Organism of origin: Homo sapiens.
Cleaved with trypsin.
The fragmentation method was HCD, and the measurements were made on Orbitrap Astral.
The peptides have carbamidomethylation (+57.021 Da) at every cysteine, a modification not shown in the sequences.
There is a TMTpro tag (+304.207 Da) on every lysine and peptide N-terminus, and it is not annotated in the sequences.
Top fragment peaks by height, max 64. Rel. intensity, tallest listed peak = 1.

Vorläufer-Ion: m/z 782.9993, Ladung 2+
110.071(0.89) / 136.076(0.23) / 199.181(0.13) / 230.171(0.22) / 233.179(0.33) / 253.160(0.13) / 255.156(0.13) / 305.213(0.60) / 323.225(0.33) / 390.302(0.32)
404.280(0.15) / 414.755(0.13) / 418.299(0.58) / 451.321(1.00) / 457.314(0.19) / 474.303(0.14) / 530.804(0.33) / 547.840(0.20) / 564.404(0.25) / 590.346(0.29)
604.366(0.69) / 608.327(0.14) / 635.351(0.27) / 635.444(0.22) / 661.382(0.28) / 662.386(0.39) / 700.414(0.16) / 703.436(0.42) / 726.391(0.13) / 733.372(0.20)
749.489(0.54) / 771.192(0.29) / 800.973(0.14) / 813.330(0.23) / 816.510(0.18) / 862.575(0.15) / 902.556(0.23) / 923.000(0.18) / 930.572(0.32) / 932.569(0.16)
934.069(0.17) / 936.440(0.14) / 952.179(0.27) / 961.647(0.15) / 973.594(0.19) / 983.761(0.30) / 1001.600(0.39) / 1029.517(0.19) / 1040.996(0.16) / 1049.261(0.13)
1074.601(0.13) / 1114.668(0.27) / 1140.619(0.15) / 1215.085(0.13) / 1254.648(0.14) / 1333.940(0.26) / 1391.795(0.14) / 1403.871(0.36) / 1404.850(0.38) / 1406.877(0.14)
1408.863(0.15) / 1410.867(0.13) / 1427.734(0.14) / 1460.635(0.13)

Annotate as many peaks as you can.
m/z 305.213: cleaved tag
m/z 390.302: a1
m/z 418.299: b1
m/z 451.321: y1
m/z 564.404: y2
m/z 703.436: b4
m/z 749.489: y4
m/z 816.510: b5
m/z 862.575: y5
m/z 1001.600: b7
m/z 1114.668: b8

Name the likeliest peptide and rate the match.
IPSTLANLK
ID confidence: 0.90

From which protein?
DNA transposase THAP9 (THAP9, Q9H5L6), residues 461 to 469.

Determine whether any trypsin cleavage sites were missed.
There are none.